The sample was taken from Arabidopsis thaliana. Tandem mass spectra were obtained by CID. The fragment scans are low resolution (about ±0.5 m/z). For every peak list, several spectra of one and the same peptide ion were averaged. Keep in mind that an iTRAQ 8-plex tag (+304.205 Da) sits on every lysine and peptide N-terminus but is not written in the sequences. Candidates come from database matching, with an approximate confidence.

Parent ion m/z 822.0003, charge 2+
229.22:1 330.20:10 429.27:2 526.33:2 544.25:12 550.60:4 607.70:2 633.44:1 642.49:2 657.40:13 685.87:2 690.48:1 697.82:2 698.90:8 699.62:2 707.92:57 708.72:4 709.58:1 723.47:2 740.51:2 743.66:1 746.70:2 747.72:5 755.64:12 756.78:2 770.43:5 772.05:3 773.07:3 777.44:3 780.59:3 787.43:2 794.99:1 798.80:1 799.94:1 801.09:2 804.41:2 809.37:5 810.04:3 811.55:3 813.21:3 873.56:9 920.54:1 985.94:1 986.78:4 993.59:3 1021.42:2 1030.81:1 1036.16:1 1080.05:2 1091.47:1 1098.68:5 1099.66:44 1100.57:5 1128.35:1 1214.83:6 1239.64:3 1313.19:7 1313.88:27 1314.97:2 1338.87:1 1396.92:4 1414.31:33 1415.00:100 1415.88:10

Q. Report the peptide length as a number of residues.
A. 12 amino acid residues.

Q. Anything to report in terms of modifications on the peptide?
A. No.

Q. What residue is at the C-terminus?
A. Leucine or isoleucine, symbol L/I.

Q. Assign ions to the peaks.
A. [(229.22, "y(2)"), (330.20, "y(3)"), (429.27, "y(4)"), (544.25, "y(5)"), (657.40, "y(6)"), (770.43, "y(7)"), (1239.64, "y(11)"), (873.56, "b(5)"), (986.78, "b(6)"), (1099.66, "b(7)"), (1214.83, "b(8)"), (1313.88, "b(9)"), (1415.00, "b(10)"), (526.33, "y(5)-18"), (1396.92, "b(10)-18"), (813.21, "prec-18^2"), (1100.57, "b(7)+i"), (1314.97, "b(9)+i"), (1415.88, "b(10)+i")]

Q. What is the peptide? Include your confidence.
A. VQDLLLLDVTPL
Estimated confidence: very strong
Lower-ranked matches: none close

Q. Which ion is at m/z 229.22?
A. Peak at m/z 229.22, assigned y(2): the last 2 residues (PL), charge 1+.

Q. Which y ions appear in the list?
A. y2, y3, y4, y5, y6, y7 and y11.

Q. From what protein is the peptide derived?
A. Heat shock 70 kDa protein 3 (HSP70-3, O65719), residues 394 to 405; the same sequence is also encoded elsewhere (other genes: 4).